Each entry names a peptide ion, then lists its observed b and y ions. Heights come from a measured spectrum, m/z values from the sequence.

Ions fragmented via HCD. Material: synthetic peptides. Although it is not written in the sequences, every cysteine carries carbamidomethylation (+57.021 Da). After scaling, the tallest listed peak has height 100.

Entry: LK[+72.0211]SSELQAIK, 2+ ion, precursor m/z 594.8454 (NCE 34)
(875.483,100) [y8]
(314.207,32) [b2]
(788.451,19) [y7]
(1075.599,16) [y9]
(147.113,14) [y1]
(331.234,11) [y3]
(572.377,8) [y5]
(260.197,8) [y2]
(858.457,7) [b7]
(459.293,7) [y4]
(538.303,6) [y9++]
(401.239,6) [b3]
(617.314,4) [b5]
(701.419,4) [y6]
(730.398,2) [b6]
(929.494,2) [b8]
(429.732,1) [b7++]
(365.703,1) [b6++]
(465.251,1) [b8++]

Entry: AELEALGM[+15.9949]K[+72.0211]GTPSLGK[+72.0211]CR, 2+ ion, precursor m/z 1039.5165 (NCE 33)
(1003.998,100) [y17++]
(175.119,77) [y1]
(201.087,64) [b2]
(1031.508,47) [b9]
(314.171,45) [b3]
(1047.525,38) [y9]
(514.251,28) [b5]
(443.214,19) [b4]
(1451.698,17) [y12]
(990.504,14) [y8]

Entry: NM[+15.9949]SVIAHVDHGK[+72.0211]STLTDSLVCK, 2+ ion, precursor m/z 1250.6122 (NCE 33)
(262.086,100) [b2]
(983.461,99) [b9]
(349.118,56) [b3]
(769.366,47) [b7]
(448.186,42) [b4]
(868.435,35) [b8]
(561.270,32) [b5]
(147.113,28) [y1]
(947.952,22) [b17++]
(970.481,20) [y17++]
(1377.658,17) [b12]
(991.468,17) [b18++]
(822.403,14) [y7]
(689.333,14) [b12++]

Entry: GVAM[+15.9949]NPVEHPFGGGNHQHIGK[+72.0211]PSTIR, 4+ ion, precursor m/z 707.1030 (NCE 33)
(830.473,100) [y7]
(157.097,82) [b2]
(228.134,69) [b3]
(1080.616,57) [y9]
(573.336,51) [y5]
(943.557,41) [y8]
(937.985,33) [y17++]
(540.812,26) [y9++]
(779.733,22) [y21+++]
(1208.675,18) [y10]
(817.747,18) [y22+++]
(598.282,17) [b11++]
(175.119,17) [y1]
(890.438,13) [y24+++]
(1006.514,12) [y18++]
(884.431,11) [b25+++]
(889.458,7) [y16++]
(1071.035,7) [y19++]
(604.841,6) [y10++]
(773.452,6) [y6]
(671.345,5) [y18+++]
(1169.096,5) [y21++]
(628.285,4) [b18+++]
(1309.599,4) [b13]
(1120.570,3) [y20++]
(714.359,3) [y19+++]
(815.924,3) [y15++]
(287.171,3) [y5++]
(389.251,3) [y3]
(1195.556,2) [b11]
(866.759,2) [y23+++]
(673.370,2) [y11++]
(747.382,2) [y20+++]
(625.659,2) [y17+++]
(1345.734,2) [y11]
(544.285,1) [y15+++]

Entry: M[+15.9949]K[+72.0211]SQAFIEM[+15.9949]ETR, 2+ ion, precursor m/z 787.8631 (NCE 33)
(348.159,100) [b2]
(1227.567,76) [y10]
(941.440,55) [y7]
(1012.477,51) [y8]
(681.287,42) [y5]
(794.371,40) [y6]
(1140.535,35) [y9]
(276.167,30) [y2]
(435.191,25) [b3]
(552.245,23) [y4]
(175.119,18) [y1]
(634.286,12) [b5]
(405.209,12) [y3]
(563.249,8) [b4]
(781.355,4) [b6]
(1427.683,3) [y11]
(471.223,2) [y7++]
(714.345,1) [y11++]

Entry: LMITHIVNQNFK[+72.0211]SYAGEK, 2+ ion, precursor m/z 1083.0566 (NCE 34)
(709.407,100) [b6]
(596.323,99) [b5]
(404.214,88) [y4]
(654.309,84) [y6]
(147.113,69) [y1]
(333.177,67) [y3]
(854.425,66) [y7]
(245.132,64) [b2]
(1456.707,51) [y12]
(567.277,43) [y5]
(1357.638,39) [y11]
(808.475,33) [b7]
(1569.791,26) [y13]
(1115.537,26) [y9]
(1311.688,25) [b11]
(1050.576,20) [b9]
(1001.494,17) [y8]
(358.216,16) [b3]
(853.928,15) [y14++]
(459.264,14) [b4]
(276.155,14) [y2]

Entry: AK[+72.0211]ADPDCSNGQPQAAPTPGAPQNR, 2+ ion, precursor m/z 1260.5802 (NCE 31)
(937.485,100) [y9]
(739.385,93) [y7]
(1304.671,71) [y13]
(514.273,45) [y4]
(1008.522,37) [y10]
(272.160,19) [b2]
(175.119,14) [y1]
(343.198,11) [b3]
(1079.559,9) [y11]
(458.225,8) [b4]
(585.310,8) [y5]
(1052.474,7) [b21++]
(1603.794,7) [y16]
(1207.618,4) [y12]
(1088.431,3) [b10]
(840.432,3) [y8]
(917.367,2) [b8]
(289.162,2) [y2]
(745.379,2) [y15++]
(1489.751,1) [y15]
(1432.729,1) [y14]
(1225.062,1) [y23++]

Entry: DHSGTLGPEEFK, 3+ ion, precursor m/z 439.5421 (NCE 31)
(498.194,100) [b5]
(325.163,96) [y5++]
(649.319,75) [y5]
(294.181,67) [y2]
(706.341,66) [y6]
(253.093,49) [b2]
(147.113,48) [y1]
(552.266,38) [y4]
(423.224,31) [y3]
(353.674,26) [y6++]
(668.300,22) [b7]
(611.278,14) [b6]
(397.147,12) [b4]
(340.125,10) [b3]
(306.143,3) [b6++]
(819.425,3) [y7]
(894.395,1) [b9]
(447.701,1) [b9++]

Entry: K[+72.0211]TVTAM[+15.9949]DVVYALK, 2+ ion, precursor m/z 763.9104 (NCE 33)
(1126.581,100) [y10]
(302.171,90) [b2]
(494.297,72) [y4]
(1225.650,65) [y11]
(1025.534,48) [y9]
(401.239,48) [b3]
(954.496,36) [y8]
(593.366,34) [y5]
(260.197,32) [y2]
(147.113,31) [y1]
(331.234,31) [y3]
(807.461,27) [y7]
(1326.697,23) [y12]
(692.434,20) [y6]
(502.287,11) [b4]
(835.387,8) [b7]
(467.731,5) [b8++]
(1033.523,5) [b9]
(934.455,5) [b8]
(513.270,5) [y9++]
(517.265,4) [b9++]
(573.324,4) [b5]
(563.794,3) [y10++]
(477.752,2) [y8++]
(720.360,2) [b6]
(418.197,2) [b7++]
(613.328,2) [y11++]
(598.797,1) [b10++]